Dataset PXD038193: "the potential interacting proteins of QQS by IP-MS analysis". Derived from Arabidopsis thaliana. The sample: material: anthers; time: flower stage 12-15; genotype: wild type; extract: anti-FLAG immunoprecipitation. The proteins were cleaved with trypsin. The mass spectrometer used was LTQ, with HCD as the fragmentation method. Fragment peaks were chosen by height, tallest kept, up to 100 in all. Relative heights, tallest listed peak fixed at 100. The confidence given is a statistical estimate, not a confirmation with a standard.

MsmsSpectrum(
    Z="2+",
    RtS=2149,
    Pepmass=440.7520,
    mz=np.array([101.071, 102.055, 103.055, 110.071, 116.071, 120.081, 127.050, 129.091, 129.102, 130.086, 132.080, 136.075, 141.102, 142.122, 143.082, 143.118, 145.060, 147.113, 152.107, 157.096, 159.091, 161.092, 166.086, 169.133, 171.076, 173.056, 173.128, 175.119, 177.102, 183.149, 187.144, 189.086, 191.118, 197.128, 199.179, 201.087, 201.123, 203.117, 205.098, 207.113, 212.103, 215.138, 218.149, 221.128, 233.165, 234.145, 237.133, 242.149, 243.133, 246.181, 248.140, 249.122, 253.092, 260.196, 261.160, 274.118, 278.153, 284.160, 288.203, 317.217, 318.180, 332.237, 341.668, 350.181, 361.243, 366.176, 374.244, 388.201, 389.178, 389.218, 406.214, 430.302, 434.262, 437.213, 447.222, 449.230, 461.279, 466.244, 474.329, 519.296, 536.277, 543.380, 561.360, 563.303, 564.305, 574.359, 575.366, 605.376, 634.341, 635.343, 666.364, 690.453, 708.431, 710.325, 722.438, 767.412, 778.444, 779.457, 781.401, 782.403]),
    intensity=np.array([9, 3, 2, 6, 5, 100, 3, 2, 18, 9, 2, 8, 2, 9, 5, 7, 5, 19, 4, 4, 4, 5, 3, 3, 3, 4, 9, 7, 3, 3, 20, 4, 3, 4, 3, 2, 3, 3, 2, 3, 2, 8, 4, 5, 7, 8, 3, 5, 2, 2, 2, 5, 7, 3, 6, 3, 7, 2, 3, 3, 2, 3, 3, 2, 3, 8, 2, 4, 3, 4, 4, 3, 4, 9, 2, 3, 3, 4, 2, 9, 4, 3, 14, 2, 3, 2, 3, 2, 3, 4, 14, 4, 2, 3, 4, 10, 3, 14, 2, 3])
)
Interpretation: LTFLQMK (almost certain, 99%)
Calculated mass: 879.4888 Da
Precursor error: +0.7 ppm
Bond coverage: 6 of 6
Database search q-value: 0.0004
Stretches of unproven order: none
Assigned peaks: immonium Q = 101.071; immonium F = 120.081; y1-H2O = 129.102; y1-NH3 = 130.086; y1 = 147.113; a2 = 187.144; b2-H2O = 197.128; b2 = 215.138; y2 = 278.153; y3-H2O = 388.201; internal-FLQ = 389.218; y3 = 406.214; y4 = 519.296; y5 = 666.364; y6 = 767.412
Looks chimeric with: DHLAVFAESLSK/3 at m/z 439.57, with y2 = 234.145; b2 = 253.092; b3 = 366.176; y4 = 434.262; b4 = 437.213; y5 = 563.303; y6 = 634.341